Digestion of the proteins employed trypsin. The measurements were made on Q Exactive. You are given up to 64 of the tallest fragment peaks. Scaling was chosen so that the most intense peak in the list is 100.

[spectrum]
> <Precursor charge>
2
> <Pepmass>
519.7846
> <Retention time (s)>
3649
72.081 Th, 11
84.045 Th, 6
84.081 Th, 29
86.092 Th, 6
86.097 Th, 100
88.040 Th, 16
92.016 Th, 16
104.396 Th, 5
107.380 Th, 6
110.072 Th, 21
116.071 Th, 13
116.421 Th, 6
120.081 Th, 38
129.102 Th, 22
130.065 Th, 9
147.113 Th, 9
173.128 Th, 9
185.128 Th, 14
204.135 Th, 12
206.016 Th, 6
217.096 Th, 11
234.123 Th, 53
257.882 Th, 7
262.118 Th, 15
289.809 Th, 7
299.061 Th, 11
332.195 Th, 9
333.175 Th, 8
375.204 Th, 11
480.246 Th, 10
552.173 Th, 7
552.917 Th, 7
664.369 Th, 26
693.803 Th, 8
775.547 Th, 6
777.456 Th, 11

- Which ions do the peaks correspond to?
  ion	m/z
y1	147.113
y2	204.135
y3	333.175
y4	480.246
y6	664.369
y7	777.456
b2	262.118
b3	375.204
y1-18	129.102
a2	234.123
int(IA)	185.128
int(FIA)	332.195
immonium E-18	84.045
immonium K-17	84.081
immonium L/I	86.097
immonium F	120.081

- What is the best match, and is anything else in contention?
  NFIALFEGK - almost certain

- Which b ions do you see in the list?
  b2 and b3.

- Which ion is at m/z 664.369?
  What appears at m/z 664.369 is y6, namely the last 6 residues (ALFEGK), charge 1+.